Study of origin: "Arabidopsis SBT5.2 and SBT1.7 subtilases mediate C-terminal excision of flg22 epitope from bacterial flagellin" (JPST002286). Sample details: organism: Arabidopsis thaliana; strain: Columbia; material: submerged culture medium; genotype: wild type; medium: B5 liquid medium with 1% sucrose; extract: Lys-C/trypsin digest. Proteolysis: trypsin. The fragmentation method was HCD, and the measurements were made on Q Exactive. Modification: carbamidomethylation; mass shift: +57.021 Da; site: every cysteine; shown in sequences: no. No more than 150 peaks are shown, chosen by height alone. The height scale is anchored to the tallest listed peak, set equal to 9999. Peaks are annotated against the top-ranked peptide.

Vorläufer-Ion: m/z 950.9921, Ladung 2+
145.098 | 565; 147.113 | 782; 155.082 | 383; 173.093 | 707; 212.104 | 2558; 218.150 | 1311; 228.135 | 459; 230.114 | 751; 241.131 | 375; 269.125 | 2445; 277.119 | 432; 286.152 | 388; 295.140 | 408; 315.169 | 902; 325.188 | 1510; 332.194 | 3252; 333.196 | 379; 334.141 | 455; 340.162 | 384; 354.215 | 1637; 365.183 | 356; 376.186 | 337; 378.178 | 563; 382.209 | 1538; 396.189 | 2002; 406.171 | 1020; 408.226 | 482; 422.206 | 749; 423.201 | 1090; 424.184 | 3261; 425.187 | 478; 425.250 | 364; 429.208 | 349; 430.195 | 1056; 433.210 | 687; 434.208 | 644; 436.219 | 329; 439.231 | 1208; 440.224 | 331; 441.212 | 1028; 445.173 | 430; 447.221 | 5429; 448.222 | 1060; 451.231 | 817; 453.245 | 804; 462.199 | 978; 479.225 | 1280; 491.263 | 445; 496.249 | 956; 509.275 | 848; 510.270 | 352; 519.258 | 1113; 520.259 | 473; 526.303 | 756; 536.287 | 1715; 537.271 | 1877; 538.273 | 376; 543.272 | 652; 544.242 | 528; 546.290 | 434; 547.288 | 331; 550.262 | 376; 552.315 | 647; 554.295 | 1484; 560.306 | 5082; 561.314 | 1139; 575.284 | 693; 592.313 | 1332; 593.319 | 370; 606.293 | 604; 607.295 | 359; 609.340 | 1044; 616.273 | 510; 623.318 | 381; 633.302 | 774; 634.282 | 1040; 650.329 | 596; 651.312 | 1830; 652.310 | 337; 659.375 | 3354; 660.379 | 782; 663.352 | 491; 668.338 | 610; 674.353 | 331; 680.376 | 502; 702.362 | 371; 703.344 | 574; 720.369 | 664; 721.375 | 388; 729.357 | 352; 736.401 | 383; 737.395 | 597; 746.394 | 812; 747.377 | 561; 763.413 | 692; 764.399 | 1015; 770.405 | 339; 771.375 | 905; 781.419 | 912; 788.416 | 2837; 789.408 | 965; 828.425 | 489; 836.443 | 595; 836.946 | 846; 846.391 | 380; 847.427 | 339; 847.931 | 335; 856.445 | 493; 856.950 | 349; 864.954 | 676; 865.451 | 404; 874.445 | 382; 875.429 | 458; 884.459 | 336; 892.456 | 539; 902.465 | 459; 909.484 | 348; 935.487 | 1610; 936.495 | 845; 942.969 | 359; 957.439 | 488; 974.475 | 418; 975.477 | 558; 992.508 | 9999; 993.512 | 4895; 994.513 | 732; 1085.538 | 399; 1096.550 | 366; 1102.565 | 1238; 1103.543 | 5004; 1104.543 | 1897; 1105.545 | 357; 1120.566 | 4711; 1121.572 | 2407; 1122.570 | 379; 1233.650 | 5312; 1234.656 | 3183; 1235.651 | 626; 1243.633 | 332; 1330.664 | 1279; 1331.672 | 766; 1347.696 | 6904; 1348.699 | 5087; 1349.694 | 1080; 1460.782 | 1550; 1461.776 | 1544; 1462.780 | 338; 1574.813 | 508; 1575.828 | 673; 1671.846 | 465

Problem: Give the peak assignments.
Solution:
  147.113 y1 +K
  218.150 y2 +A
  332.194 y3 +N
  447.221 y4 +D
  560.306 y5 +I
  659.375 y6 +V
  788.416 y7 +E
  935.487 y8 +F
  992.508 y9 +G
  1120.566 y10 +Q
  1233.650 y11 +L
  1347.696 y12 +N
  674.353 y12 2+
  1460.782 y13 +L
  1574.813 y14 +N
  836.443 y15 2+ +P
  864.954 y16 2+ +G
  173.093 b2 +TA
  230.114 b3 +G
  441.212 b5 +PN
  554.295 b6 +L
  668.338 b7 +N
  781.419 b8 +L
  909.484 b9 +Q
  315.169 y3-NH3
  429.208 y4-H2O
  430.195 y4-NH3
  770.405 y7-H2O
  975.477 y9-NH3
  1102.565 y10-H2O
  1103.543 y10-NH3
  1330.664 y12-NH3
  856.445 y16-NH3 2+
  155.082 b2-H2O
  212.104 b3-H2O
  423.201 b5-H2O
  424.184 b5-NH3
  536.287 b6-H2O
  537.271 b6-NH3
  650.329 b7-H2O
  651.312 b7-NH3
  763.413 b8-H2O
  764.399 b8-NH3
  892.456 b9-NH3
  1096.550 b11-NH3
  145.098 a2
  526.303 a6
  228.135 NL internal
  269.125 GPN internal
  277.119 FE internal
  325.188 PNL internal
  334.141 GFE internal
  340.162 AGPN internal
  376.186 FEV internal
  382.209 GPNL internal
  433.210 GFEV internal
  439.231 PNLN internal
  462.199 QGFE internal
  552.315 PNLNL internal
  680.376 PNLNLQ internal
  333.196 y3 isotope
  425.187 b5-NH3 isotope
  448.222 y4 isotope
  538.273 b6-NH3 isotope
  561.314 y5 isotope
  652.310 b7-NH3 isotope
  660.379 y6 isotope
  836.946 y15 2+ isotope
  856.950 y16-NH3 2+ isotope
  865.451 y16 2+ isotope
  936.495 y8 isotope
  993.512 y9 isotope
  994.513 y9 2nd isotope
  1104.543 y10-NH3 isotope
  1105.545 y10-NH3 2nd isotope
  1121.572 y10 isotope
  1122.570 y10 2nd isotope
  1234.656 y11 isotope
  1235.651 y11 2nd isotope
  1331.672 y12-NH3 isotope
  1348.699 y12 isotope
  1349.694 y12 2nd isotope
  1461.776 y13 isotope
  1462.780 y13 2nd isotope
  1575.828 y14 isotope

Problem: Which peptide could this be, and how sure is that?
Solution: TAGPNLNLQGFEVIDNAK 99%

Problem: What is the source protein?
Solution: Peroxidase 71 (PER71, Q43387, Arabidopsis thaliana), residues 96 to 113 (not unique: other genes encoding it, 2).

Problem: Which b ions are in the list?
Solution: b2, b3, b5, b6, b7, b8 and b9.

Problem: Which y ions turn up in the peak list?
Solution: y1, y2, y3, y4, y5, y6, y7, y8, y9, y10, y11, y12, y13, y14, y15 and y16.